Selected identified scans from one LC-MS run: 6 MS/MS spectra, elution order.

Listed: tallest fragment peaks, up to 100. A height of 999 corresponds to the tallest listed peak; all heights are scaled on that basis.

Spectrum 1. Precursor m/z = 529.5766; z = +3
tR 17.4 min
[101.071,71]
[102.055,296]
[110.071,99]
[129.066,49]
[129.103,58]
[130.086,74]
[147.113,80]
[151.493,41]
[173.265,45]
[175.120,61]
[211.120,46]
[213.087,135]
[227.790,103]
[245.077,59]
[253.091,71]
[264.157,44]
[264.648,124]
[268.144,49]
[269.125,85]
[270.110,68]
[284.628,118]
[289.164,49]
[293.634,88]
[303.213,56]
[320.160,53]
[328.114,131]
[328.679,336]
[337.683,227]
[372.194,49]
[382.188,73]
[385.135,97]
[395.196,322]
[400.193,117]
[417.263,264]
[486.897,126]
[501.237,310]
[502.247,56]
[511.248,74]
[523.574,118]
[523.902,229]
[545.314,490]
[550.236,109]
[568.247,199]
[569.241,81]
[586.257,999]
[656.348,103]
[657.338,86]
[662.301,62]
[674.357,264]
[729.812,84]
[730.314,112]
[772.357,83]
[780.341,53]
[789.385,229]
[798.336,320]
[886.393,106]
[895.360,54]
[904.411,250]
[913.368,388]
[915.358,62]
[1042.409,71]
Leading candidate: ERNEGPDDEQNRK (very strong)
Fragment matches:
101.071: immonium Q
102.055: a(1)
129.103: y(1)-H2O
130.086: y(1)-NH3
147.113: y(1)
213.087: internal PD
245.077: internal DE
264.648: y(4)-NH3 2+
268.144: b(2)-H2O
269.125: b(2)-NH3
270.110: internal GPD
284.628: b(5)-H2O 2+
293.634: b(5) 2+
303.213: y(2)
328.114: internal PDD
328.679: y(5)-H2O 2+
337.683: y(5) 2+
372.194: a(3)
382.188: b(3)-H2O
385.135: internal GPDD
395.196: y(6) 2+
400.193: b(3)
417.263: y(3)
501.237: y(8) 2+
523.574: prec-H2O 3+
523.902: prec-NH3 3+
545.314: y(4)
568.247: b(5)-H2O
586.257: b(5)
656.348: y(5)-H2O
657.338: y(5)-NH3
674.357: y(5)
772.357: y(6)-NH3
789.385: y(6)
798.336: b(7)
886.393: y(7)-H2O
895.360: b(8)-H2O
904.411: y(7)
913.368: b(8)
1042.409: b(9)

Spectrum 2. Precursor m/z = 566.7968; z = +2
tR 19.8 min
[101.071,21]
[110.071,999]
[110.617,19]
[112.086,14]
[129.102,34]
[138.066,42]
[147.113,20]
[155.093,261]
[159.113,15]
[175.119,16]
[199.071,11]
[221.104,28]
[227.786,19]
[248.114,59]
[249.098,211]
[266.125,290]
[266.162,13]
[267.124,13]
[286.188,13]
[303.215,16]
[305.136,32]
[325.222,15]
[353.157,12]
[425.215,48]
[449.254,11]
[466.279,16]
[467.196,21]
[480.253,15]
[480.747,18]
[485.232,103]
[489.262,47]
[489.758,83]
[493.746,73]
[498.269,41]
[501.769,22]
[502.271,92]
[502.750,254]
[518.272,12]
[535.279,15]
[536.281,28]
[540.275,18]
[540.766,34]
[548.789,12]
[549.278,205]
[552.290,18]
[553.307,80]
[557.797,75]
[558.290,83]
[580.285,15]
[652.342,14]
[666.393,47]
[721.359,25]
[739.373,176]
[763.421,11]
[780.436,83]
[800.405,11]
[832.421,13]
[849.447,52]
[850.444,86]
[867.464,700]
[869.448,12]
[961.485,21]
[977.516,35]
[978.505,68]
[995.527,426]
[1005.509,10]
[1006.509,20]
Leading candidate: HQSNISYRK (very strong)
Fragment matches:
101.071: immonium Q
110.071: immonium H
112.086: immonium R-NH3
129.102: y(1)-H2O
147.113: y(1)
248.114: b(2)-H2O
249.098: b(2)-NH3
266.125: b(2)
286.188: y(2)-NH3
303.215: y(2)
353.157: b(3)
449.254: y(3)-NH3
466.279: y(3)
467.196: b(4)
485.232: b(8)-NH3 2+
489.262: y(8)-H2O 2+
489.758: y(8)-NH3 2+
493.746: b(8) 2+
498.269: y(8) 2+
536.281: y(4)-NH3
552.290: a(5)
553.307: y(4)
557.797: prec-H2O 2+
558.290: prec-NH3 2+
580.285: b(5)
666.393: y(5)
780.436: y(6)
849.447: y(7)-H2O
850.444: y(7)-NH3
867.464: y(7)
977.516: y(8)-H2O
978.505: y(8)-NH3
995.527: y(8)

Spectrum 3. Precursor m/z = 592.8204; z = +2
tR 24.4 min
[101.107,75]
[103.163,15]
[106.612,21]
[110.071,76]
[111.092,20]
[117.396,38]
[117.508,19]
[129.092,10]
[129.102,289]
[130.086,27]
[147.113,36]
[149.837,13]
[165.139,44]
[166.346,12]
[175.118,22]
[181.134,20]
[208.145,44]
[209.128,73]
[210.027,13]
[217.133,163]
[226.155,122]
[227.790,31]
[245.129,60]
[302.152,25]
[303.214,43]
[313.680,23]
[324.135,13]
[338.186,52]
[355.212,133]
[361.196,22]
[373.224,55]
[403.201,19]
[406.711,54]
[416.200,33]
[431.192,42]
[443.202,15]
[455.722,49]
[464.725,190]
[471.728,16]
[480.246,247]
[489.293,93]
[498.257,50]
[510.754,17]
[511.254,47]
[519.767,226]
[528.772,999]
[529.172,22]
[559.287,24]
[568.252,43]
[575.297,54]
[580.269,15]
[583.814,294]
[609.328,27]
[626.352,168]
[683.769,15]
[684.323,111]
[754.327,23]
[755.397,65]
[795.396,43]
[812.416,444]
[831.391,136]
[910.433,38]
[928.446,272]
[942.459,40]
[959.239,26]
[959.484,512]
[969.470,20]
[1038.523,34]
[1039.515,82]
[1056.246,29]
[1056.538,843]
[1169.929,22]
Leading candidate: KPFGEHWRK (very strong)
Fragment matches:
101.107: a(1)
110.071: immonium H
129.102: y(1)-H2O
130.086: y(1)-NH3
147.113: y(1)
208.145: b(2)-H2O
209.128: b(2)-NH3
217.133: internal PF-CO
226.155: b(2)
245.129: internal PF
302.152: internal PFG
303.214: y(2)
313.680: y(4) 2+
355.212: b(3)-H2O
373.224: b(3)
406.711: y(6) 2+
431.192: internal PFGE
471.728: y(7)-NH3 2+
480.246: y(7) 2+
489.293: y(3)
511.254: b(8)-NH3 2+
519.767: b(8) 2+
528.772: y(8) 2+
559.287: b(5)
568.252: internal PFGEH
583.814: prec-H2O 2+
609.328: y(4)-NH3
626.352: y(4)
754.327: internal PFGEHW
755.397: y(5)
795.396: y(6)-NH3
812.416: y(6)
942.459: y(7)-NH3
959.484: y(7)
1038.523: b(8)
1039.515: y(8)-NH3
1056.538: y(8)

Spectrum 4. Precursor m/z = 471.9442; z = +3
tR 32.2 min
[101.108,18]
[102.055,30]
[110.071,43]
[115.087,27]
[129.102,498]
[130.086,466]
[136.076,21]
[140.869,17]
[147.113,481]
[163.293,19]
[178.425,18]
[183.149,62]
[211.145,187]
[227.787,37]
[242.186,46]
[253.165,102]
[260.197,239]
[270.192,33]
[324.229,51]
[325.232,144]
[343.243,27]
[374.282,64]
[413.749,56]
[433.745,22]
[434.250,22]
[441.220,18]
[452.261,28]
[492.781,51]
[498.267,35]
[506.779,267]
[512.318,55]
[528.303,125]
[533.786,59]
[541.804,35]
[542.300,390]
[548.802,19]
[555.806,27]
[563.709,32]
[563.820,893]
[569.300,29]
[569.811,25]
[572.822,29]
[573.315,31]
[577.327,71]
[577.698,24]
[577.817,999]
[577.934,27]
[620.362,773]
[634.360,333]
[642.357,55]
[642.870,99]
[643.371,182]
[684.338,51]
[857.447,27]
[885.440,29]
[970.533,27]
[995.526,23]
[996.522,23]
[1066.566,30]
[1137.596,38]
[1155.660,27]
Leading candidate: IRIEGTRGEAALK (very strong)
Fragment matches:
101.108: immonium K
102.055: immonium E
129.102: y(1)-H2O
130.086: y(1)-NH3
147.113: y(1)
242.186: y(2)-H2O
253.165: b(2)-NH3
260.197: y(2)
270.192: b(2)
413.749: b(7) 2+
433.745: b(8)-NH3 2+
434.250: y(12) 3+
498.267: b(9)-NH3 2+
506.779: b(9) 2+
512.318: b(4)
533.786: b(10)-NH3 2+
542.300: b(10) 2+
563.820: y(11)-H2O 2+
569.300: b(11)-NH3 2+
572.822: y(11) 2+
577.817: b(11) 2+
634.360: b(12) 2+
642.357: y(12)-NH3 2+
995.526: b(9)-NH3
996.522: b(9)-NH3 isotope
1066.566: b(10)-NH3
1137.596: b(11)-NH3

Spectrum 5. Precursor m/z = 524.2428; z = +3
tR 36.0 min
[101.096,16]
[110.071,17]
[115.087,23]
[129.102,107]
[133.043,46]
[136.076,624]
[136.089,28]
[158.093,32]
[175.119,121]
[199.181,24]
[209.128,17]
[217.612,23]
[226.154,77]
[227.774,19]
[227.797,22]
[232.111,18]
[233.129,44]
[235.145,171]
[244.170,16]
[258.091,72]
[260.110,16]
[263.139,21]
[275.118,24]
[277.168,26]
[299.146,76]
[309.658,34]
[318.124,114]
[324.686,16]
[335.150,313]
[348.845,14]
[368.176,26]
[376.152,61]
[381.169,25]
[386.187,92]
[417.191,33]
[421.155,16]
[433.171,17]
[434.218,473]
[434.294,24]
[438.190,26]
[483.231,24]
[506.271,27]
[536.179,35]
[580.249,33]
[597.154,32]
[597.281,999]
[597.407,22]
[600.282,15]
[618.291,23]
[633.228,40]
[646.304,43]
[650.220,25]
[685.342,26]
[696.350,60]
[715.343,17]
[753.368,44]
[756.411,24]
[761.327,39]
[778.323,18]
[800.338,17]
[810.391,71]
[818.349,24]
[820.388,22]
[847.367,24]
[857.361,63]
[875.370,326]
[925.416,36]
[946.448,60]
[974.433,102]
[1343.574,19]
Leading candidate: KPC(+57.02)PYDGGVYVC(+57.02)R (very strong)
Fragment matches:
133.043: immonium C(cam)
136.076: immonium Y
158.093: y(1)-NH3
175.119: y(1)
209.128: b(2)-NH3
217.612: y(3) 2+
226.154: b(2)
235.145: internal VY-CO
258.091: internal PC(+57.02)
263.139: internal VY
299.146: y(4) 2+
318.124: y(2)-NH3
335.150: y(2)
368.176: b(3)-H2O
376.152: internal PYD
381.169: b(6) 2+
386.187: b(3)
417.191: y(3)-NH3
421.155: internal C(+57.02)PY
433.171: internal PYDG
434.218: y(3)
438.190: b(8) 2+
483.231: b(4)
536.179: internal C(+57.02)PYD
580.249: y(4)-NH3
597.281: y(4)
633.228: internal PC(+57.02)PYD
646.304: b(5)
696.350: y(5)
753.368: y(6)
761.327: b(6)
800.338: b(7)-H2O
810.391: y(7)
818.349: b(7)
857.361: b(8)-H2O
875.370: b(8)
925.416: y(8)
946.448: a(9)
974.433: b(9)

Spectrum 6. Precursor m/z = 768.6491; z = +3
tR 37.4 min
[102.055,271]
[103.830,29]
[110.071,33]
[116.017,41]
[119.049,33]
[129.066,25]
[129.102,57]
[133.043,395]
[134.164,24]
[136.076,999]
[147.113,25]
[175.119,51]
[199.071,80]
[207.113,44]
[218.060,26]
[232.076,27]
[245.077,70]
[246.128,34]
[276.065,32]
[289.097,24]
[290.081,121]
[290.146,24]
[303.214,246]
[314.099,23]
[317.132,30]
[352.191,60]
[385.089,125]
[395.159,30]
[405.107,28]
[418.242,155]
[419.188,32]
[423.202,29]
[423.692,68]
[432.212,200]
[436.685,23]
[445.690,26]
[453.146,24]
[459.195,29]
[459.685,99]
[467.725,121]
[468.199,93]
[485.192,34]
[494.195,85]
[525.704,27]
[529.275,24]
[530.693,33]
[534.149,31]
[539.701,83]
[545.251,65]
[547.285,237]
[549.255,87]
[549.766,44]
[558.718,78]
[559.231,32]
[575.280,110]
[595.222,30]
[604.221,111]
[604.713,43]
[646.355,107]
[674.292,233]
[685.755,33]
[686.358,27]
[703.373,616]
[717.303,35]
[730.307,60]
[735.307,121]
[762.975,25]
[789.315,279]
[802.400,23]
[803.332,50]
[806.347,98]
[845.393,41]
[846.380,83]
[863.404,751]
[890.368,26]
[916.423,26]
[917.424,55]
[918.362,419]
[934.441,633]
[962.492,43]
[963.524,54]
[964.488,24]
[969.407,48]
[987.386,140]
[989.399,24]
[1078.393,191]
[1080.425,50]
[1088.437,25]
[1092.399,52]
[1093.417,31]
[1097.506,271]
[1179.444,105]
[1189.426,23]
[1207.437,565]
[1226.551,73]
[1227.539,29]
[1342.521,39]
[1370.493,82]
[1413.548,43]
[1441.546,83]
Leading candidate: DC(+57.02)RLEDEC(+57.02)EYAC(+57.02)GVEDRK (very strong)
Fragment matches:
102.055: immonium E
129.102: y(1)-H2O
133.043: immonium C(cam)
136.076: immonium Y
147.113: y(1)
218.060: internal C(+57.02)G
232.076: internal AC(+57.02)
245.077: internal ED
276.065: b(2)
289.097: internal AC(+57.02)G
290.081: internal EC(+57.02)
303.214: y(2)
352.191: y(6) 2+
405.107: internal DEC(+57.02)
418.242: y(3)
423.202: y(7)-H2O 2+
423.692: y(7)-NH3 2+
453.146: internal C(+57.02)EY
459.685: b(7) 2+
467.725: y(8) 2+
529.275: y(4)-H2O
530.693: b(8)-H2O 2+
534.149: internal EDEC(+57.02)
539.701: b(8) 2+
545.251: b(4)
547.285: y(4)
549.255: y(9) 2+
595.222: b(9)-H2O 2+
604.221: b(9) 2+
646.355: y(5)
674.292: b(5)
685.755: b(10) 2+
703.373: y(6)
730.307: y(17) 3+
762.975: prec-NH3 3+
789.315: b(6)
845.393: y(7)-H2O
846.380: y(7)-NH3
863.404: y(7)
890.368: a(7)
916.423: y(8)-H2O
918.362: b(7)
934.441: y(8)
1078.393: b(8)
1097.506: y(9)
1179.444: a(9)
1189.426: b(9)-H2O
1207.437: b(9)
1226.551: y(10)
1370.493: b(10)
1413.548: a(11)
1441.546: b(11)

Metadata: The sample comes from Mus musculus. Tissue powder lysed in guanidine hydrochloride, reduced, alkylated, trypsin digested, SPE desalted; nanoLC on 50 cm C18 column, Orbitrap Exploris 480, BoxCar DDA acquisition for individual samples; high-pH fractionated pooled library acquired by DDA. Sample details: strain: PWK/PhJ; material: heart. Proteins were digested with trypsin. Instrument and fragmentation method: Orbitrap Exploris 480, HCD.